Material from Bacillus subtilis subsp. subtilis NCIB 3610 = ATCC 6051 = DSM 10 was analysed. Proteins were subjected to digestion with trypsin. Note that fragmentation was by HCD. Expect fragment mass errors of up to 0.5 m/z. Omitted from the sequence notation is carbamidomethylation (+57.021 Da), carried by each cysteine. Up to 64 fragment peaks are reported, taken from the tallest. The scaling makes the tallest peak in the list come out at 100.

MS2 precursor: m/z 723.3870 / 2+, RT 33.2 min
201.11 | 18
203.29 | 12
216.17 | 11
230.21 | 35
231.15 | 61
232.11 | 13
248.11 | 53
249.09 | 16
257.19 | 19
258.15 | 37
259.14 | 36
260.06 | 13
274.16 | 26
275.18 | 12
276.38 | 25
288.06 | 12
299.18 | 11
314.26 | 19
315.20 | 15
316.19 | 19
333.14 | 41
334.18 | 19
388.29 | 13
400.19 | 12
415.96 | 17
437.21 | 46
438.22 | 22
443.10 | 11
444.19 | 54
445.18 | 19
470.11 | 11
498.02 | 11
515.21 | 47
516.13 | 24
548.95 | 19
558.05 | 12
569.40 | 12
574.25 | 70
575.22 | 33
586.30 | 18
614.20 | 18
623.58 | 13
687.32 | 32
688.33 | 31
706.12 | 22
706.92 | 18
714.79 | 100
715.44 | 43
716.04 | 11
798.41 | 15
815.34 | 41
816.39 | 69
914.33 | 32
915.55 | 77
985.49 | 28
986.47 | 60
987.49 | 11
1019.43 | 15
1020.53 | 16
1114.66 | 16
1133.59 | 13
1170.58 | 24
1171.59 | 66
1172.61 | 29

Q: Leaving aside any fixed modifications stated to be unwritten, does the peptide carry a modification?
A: None.

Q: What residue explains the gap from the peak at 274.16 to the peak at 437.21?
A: That is a gap of 163.05, so it matches tyrosine (Y) (residue mass 163.06).

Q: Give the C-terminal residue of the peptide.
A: Arginine, written R.

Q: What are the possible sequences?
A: QFGQAVQLHYVR
Probability correct: 99%
Lower-ranked matches: none

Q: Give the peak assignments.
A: a_2 248.11 | b_2-H2O 258.15 | y_2 274.16 | b_3 333.14 | y_3 437.21 | b_4-H2O 443.10 | b_4-NH3 444.19 | b_4-NH3 13C 445.18 | b_5-NH3 515.21 | y_4 574.25 | y_4 13C 575.22 | b_6-NH3 614.20 | y_5 687.32 | precursor-H2O^2 714.79 | y_6-NH3 798.41 | y_6 815.34 | y_7 914.33 | y_8 985.49 | y_10 1170.58

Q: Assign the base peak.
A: m/z 714.79 is assigned as precursor-H2O^2, that is, the whole peptide after loss of water.

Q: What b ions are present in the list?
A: b3.

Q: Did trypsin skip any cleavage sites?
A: The peptide contains none.

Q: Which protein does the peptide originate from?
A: Uncharacterized protein YwjB (ywjB, P45862), residues 162 to 173.